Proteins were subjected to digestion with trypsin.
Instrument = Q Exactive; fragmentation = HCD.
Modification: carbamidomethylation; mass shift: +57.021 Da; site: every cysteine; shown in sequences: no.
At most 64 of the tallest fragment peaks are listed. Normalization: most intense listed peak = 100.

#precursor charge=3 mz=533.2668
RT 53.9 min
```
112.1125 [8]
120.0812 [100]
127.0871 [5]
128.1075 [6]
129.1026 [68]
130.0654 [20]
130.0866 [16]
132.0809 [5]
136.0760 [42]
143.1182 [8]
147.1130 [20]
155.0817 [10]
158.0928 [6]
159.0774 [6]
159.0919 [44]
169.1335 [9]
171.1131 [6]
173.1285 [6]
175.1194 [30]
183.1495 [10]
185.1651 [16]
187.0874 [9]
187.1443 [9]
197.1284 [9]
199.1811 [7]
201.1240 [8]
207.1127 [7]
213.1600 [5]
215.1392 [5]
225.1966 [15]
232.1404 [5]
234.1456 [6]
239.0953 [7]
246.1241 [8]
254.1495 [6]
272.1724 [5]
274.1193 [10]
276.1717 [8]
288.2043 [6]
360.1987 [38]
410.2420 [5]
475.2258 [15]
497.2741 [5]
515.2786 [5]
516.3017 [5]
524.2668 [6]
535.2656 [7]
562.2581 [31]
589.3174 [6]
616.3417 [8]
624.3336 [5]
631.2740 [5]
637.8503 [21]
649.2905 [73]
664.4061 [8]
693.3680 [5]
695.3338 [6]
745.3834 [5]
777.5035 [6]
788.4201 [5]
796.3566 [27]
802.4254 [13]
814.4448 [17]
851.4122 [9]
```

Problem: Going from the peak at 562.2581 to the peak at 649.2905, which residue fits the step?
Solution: Gap 87.0324: serine (S), residue mass 87.0320.

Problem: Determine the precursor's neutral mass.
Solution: Result 1596.779 Da; calc: (m/z − 1.00728) × 3.

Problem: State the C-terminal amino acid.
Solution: Arginine, i.e. R.

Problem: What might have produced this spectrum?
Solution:
- FKGPVSWFSSDGQR: 99%

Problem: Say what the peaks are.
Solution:
m/z 120.0812: Imm-F
m/z 127.0871: int(GP-CO)
m/z 155.0817: int(GP)
m/z 158.0928: y1-NH3
m/z 159.0919: Imm-W
m/z 169.1335: int(PV-CO)
m/z 175.1194: y1
m/z 197.1284: int(PV)
m/z 207.1127: b4-NH3^2
m/z 246.1241: int(SW-CO)
m/z 254.1495: int(GPV)
m/z 274.1193: int(SW)
m/z 276.1717: b2
m/z 360.1987: y3
m/z 475.2258: y4
m/z 562.2581: y5
m/z 616.3417: b6
m/z 631.2740: y6-H2O
m/z 649.2905: y6
m/z 796.3566: y7
m/z 802.4254: b7